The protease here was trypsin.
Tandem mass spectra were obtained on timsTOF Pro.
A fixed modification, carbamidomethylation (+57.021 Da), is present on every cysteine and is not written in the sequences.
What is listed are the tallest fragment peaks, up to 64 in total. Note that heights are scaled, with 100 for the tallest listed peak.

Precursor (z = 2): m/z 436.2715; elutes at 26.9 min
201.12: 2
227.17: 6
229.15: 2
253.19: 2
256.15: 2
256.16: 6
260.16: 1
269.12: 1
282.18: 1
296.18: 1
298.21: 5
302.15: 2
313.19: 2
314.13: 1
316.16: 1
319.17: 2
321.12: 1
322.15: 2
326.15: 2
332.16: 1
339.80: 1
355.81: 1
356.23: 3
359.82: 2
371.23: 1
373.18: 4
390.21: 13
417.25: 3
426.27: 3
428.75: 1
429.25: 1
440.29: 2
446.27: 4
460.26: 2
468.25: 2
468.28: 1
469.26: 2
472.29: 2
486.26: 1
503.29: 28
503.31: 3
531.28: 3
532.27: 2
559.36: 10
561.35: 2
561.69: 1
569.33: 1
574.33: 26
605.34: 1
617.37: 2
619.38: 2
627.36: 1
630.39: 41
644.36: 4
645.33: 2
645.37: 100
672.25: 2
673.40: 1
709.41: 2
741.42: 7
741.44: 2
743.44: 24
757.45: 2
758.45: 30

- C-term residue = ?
  Arginine, symbol R.

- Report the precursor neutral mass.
  In daltons, 870.528, from (m/z − 1.00728) × 2.

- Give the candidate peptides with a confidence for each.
  ILAALAGSR (firm, 99%)

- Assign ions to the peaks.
  b2 = 227.17, LAA internal = 256.16, b3 = 298.21, y3-NH3 = 302.15, ALAG internal = 313.19, y3 = 319.17, y4-NH3 = 373.18, y4 = 390.21, y5-NH3 = 486.26, y5 = 503.29, y6 = 574.33, y7-H2O = 627.36, y7 = 645.37, y8-NH3 = 741.42, y8 = 758.45